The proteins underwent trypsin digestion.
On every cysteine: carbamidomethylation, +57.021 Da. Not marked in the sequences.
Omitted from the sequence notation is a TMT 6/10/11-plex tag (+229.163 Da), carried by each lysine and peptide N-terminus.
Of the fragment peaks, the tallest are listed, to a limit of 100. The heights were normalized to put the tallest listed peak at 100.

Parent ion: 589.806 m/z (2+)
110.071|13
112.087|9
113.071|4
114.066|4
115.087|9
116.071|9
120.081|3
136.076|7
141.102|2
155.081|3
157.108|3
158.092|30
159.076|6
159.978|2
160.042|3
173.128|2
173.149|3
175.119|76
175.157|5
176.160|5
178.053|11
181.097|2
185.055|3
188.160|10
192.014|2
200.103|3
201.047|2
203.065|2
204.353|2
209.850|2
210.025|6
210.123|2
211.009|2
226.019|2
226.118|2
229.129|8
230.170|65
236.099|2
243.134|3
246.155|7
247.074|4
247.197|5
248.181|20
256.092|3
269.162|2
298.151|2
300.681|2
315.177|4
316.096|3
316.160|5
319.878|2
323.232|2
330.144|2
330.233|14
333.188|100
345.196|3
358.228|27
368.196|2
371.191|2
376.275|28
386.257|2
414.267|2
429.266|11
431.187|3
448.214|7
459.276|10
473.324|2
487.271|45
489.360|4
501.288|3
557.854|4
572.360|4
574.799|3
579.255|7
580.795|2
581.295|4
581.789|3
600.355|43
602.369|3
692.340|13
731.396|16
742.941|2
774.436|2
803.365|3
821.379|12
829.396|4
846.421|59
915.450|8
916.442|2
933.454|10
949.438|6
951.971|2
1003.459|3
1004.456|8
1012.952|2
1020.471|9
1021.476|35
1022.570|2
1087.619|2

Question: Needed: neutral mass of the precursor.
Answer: With 1.00728 as the proton mass, (m/z − 1.00728) × 2 = 1177.597 Da.

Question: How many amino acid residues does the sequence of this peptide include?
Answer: Number of residues: 8.

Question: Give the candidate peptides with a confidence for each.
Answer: QELMDSAR
Certainty: firm
Runners-up: n/a

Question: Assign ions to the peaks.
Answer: y1 +R = 175.119; y2 +A = 246.155; y3 +S = 333.188; y4 +D = 448.214; y5 +M = 579.255; y6 +L = 692.340; y7 +E = 821.379; b1 +Q = 358.228; b2 +E = 487.271; b3 +L = 600.355; b4 +M = 731.396; b5 +D = 846.421; b6 +S = 933.454; y1-H2O = 157.108; y1-NH3 = 158.092; y2-NH3 = 229.129; y3-H2O = 315.177; y3-NH3 = 316.160; y4-NH3 = 431.187; y7-H2O = 803.365; b5-NH3 = 829.396; b6-H2O = 915.450; a1 = 330.233; a2 = 459.276; a3 = 572.360; parent-H2O++ = 580.795; parent-NH3++ = 581.295; internal-SA = 159.076; internal-DS-H2O = 185.055; internal-DS = 203.065; internal-EL = 243.134; internal-MD = 247.074; R-NH3 immonium = 112.087; intact tag = 230.170

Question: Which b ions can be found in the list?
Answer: b1, b2, b3, b4, b5 and b6.

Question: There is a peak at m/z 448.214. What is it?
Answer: m/z 448.214: y4, the last 4 residues (DSAR), charge 1+.

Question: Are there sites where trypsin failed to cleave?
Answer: Count: 0.

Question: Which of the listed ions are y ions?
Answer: y1, y2, y3, y4, y5, y6 and y7.